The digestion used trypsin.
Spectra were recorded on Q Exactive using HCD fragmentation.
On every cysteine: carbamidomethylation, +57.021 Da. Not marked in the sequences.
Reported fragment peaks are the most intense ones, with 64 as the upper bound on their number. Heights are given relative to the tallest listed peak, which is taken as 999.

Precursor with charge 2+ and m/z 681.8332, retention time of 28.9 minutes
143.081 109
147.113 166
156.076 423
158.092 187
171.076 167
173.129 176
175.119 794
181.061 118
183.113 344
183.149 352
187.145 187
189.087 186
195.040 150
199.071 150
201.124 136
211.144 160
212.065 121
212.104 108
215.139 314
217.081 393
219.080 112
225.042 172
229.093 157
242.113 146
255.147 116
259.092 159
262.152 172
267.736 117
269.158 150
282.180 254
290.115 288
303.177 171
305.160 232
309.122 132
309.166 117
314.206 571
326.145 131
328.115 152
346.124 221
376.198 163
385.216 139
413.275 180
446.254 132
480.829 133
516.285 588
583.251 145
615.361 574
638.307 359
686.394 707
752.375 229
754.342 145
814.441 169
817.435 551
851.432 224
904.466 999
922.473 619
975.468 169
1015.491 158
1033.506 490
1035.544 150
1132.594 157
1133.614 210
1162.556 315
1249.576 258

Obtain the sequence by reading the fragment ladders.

The precursor ion at m/z 681.8332 carries charge 2+, so its neutral mass is 1361.652 Da.

y ladder (C-terminus first), start = water + proton (19.018):
y1 175.119: +156.101 = R
y2 303.177: +128.058 = Q
y4 516.285: +213.108 = a gap that could be G + R, or N + V
y5 615.361: +99.076 = V
y6 686.394: +71.033 = A
y7 817.435: +131.041 = M
y8 904.466: +87.031 = S
y9 1033.506: +129.040 = E
y10 1162.556: +129.050 = E
y11 1249.576: +87.020 = S
Interval from the last y ion to the full peptide (MH+): 113.08 = L/I

What the steps support is LSEESMAV(213.108 Da)QR; they leave the rest open. L = Leu or Ile.

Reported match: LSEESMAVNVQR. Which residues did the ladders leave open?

213.108: NV, 213.111 by calculation
Calculated mass 1361.661 Da; observed 1361.652 Da.

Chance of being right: 0.90
Assigned peaks: 158.092 [y_1-17]; 173.129 [a_2]; 175.119 [y_1]; 183.113 [b_2-18]; 189.087 [SE-28 internal]; 199.071 [SE-18 internal]; 201.124 [b_2]; 217.081 [SE internal]; 219.080 [SM internal]; 259.092 [EE internal]; 290.115 [SMA internal]; 303.177 [y_2]; 328.115 [SEE-18 internal]; 346.124 [SEE internal]; 385.216 [y_3-17]; 516.285 [y_4]; 615.361 [y_5]; 686.394 [y_6]; 817.435 [y_7]; 904.466 [y_8]; 1015.491 [y_9-18]; 1033.506 [y_9]; 1162.556 [y_10]; 1249.576 [y_11]